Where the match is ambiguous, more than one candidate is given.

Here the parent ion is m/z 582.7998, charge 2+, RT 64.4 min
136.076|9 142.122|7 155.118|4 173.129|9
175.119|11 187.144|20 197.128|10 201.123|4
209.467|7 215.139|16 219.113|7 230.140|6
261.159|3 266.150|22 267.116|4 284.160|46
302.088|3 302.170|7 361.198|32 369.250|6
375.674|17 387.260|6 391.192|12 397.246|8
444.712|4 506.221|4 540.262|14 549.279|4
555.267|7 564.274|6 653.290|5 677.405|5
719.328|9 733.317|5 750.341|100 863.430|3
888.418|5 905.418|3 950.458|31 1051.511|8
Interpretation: ITSIPFDSER
Assignment confidence: confident, 99%
Also possible: -
Mods: none | Calculated monoisotopic mass: 1163.5823 Da | Mass error: +2.4 ppm | From protein: P-type Ca(2+) transporter (BSQ49_00870, A0A3Q8C8D5) | Position in protein: 409-418 | Organism: Liquorilactobacillus hordei | Observed mass: 1163.585 Da
Explained peaks: 173.13 internal-SI-28; 175.12 y1; 187.14 a2; 197.13 b2-18; 201.12 internal-SI; 215.14 b2; 284.16 b3-18; 302.17 b3; 375.67 y6^2; 391.19 y3; 397.25 b4-18; 506.22 y4; 653.29 y5; 733.32 y6-17; 750.34 y6; 863.43 y7; 950.46 y8; 1051.51 y9

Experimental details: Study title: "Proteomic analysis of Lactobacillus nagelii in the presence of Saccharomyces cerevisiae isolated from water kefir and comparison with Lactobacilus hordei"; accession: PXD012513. Conditions of this sample: organism: Liquorilactobacillus hordei; strain: TMW 1.1822; material: whole culture cells; treatment: none (single culture); time: 10 hour; medium: water kefir medium. The proteins were cleaved with trypsin. The measurements used Q Exactive HF as the mass spectrometer and HCD for fragmentation.